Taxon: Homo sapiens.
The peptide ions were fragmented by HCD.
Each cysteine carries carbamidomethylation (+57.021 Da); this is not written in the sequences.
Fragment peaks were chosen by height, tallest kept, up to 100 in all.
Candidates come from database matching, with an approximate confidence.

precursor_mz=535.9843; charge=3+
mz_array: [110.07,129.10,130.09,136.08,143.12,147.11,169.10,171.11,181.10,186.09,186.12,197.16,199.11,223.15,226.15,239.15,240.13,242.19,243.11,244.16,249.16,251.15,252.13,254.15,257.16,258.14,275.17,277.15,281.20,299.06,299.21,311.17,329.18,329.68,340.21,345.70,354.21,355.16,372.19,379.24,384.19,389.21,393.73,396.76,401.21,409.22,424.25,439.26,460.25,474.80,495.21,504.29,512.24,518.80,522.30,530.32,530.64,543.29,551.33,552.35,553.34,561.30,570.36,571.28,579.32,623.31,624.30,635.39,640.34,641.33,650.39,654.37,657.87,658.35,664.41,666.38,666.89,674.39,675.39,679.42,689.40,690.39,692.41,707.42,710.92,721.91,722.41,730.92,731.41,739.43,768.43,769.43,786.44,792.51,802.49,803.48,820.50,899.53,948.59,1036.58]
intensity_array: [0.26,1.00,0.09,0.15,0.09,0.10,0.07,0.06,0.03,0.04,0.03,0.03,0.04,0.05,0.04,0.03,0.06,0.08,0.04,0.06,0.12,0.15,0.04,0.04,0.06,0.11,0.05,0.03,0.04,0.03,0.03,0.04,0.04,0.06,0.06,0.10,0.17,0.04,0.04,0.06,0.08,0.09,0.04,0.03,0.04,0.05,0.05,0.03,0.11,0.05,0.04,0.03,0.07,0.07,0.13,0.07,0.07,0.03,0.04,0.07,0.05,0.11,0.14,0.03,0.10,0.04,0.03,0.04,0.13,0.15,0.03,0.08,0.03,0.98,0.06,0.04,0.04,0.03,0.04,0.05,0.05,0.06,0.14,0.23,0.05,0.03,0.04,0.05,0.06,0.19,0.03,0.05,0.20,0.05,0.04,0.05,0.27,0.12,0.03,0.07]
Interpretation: KGIGTLHLKPTANQK [firm, 99%]
PTMs: none; Precursor mass error: -3.2 ppm; Protein match: Nuclear pore complex protein Nup50 (NUP50, Q9UKX7); Protein's organism: Homo sapiens; Neutral mass: 1604.931 Da
Annotation: {"147.11": "y1", "275.17": "y2", "389.21": "y3", "460.25": "y4", "561.30": "y5", "658.35": "y6", "329.68": "y6^2", "786.44": "y7", "393.73": "y7^2", "899.53": "y8", "1036.58": "y9", "518.80": "y9^2", "654.37": "y12^2", "710.92": "y13^2", "739.43": "y14^2", "186.12": "b2", "299.21": "b3", "570.36": "b6", "707.42": "b7", "354.21": "b7^2", "820.50": "b8", "948.59": "b9", "474.80": "b9^2", "129.10": "y1-H2O", "130.09": "y1-NH3", "257.16": "y2-H2O", "258.14": "y2-NH3", "372.19": "y3-NH3", "543.29": "y5-H2O", "640.34": "y6-H2O", "641.33": "y6-NH3", "768.43": "y7-H2O", "769.43": "y7-NH3", "730.92": "y14-NH3^2", "169.10": "b2-NH3", "281.20": "b3-H2O", "439.26": "b5-H2O", "552.35": "b6-H2O", "553.34": "b6-NH3", "689.40": "b7-H2O", "690.39": "b7-NH3", "345.70": "b7-NH3^2", "802.49": "b8-H2O", "721.91": "b14-NH3^2", "679.42": "a7", "792.51": "a8", "143.12": "int. GI-CO", "171.11": "int. GI", "181.10": "int. PT-H2O", "186.09": "int. AN", "199.11": "int. PT", "223.15": "int. LH-CO", "226.15": "int. KP", "242.19": "int. LK", "243.11": "int. NQ", "251.15": "int. LH", "329.18": "int. GIGT", "379.24": "int. HLK", "384.19": "int. PTAN", "409.22": "int. GTLH", "110.07": "H immonium", "722.41": "b14-NH3^2 iso1", "731.41": "y14-NH3^2 iso1"}